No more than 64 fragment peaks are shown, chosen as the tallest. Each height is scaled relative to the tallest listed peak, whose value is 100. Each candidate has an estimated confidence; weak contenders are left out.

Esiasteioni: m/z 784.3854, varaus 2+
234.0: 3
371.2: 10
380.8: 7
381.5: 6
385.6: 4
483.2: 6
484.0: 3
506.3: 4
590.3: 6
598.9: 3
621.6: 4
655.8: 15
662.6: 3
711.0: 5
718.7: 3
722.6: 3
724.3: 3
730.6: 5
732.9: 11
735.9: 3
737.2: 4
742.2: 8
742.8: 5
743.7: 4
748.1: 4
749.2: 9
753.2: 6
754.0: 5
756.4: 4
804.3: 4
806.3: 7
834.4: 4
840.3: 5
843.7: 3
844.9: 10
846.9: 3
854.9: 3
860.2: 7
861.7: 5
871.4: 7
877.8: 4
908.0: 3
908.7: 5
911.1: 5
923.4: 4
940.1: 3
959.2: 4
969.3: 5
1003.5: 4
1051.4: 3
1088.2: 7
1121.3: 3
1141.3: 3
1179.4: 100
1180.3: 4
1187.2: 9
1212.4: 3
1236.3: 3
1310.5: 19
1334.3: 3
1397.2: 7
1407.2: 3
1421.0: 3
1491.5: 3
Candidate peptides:
#1 [Carbamidomethyl]-LSMPIEC[Carbamidomethyl]AEVFSK | 85%
Cleavages seen: 8 of 12
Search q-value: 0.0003
From protein: Ryanodine receptor 2 (Ryr2, E9Q401)
Protein positions: 1304-1316
Species: Mus musculus
Observed mass: 1566.756 Da
Residues the ladder does not order: L1-S2, P4-I5, C7-A8, S12-K13
Peak annotations:
234.0: y_2
371.2: b_3-H2O
590.3: y_10^2+
655.8: y_11^2+
840.3: y_7
860.2: a_7
959.2: b_8
969.3: y_8
1088.2: b_9
1179.4: y_10
1180.3: y_10 M+1
1187.2: b_10
1310.5: y_11
1334.3: b_11

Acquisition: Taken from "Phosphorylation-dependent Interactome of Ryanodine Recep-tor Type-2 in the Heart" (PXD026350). Biological source: Mus musculus. The study maps proteins that bind the cardiac ryanodine receptor RyR2 in mouse ventricles and asks how phosphorylation at serine 2814 changes these interactions. Wild-type ventricular lysates were pulled down with anti-RyR2 antibody, IgG isotype control or beads only. Parallel anti-RyR2 pull-downs were done from wild-type, S2814A (non-phosphorylatable) and S2814D (phosphomimetic) knock-in mice. The sample: material: heart ventricle lysate. The protease here was trypsin. Acquisition: CID on LTQ Orbitrap Discovery. Fragments were measured at unit resolution, so match them within 0.5 m/z.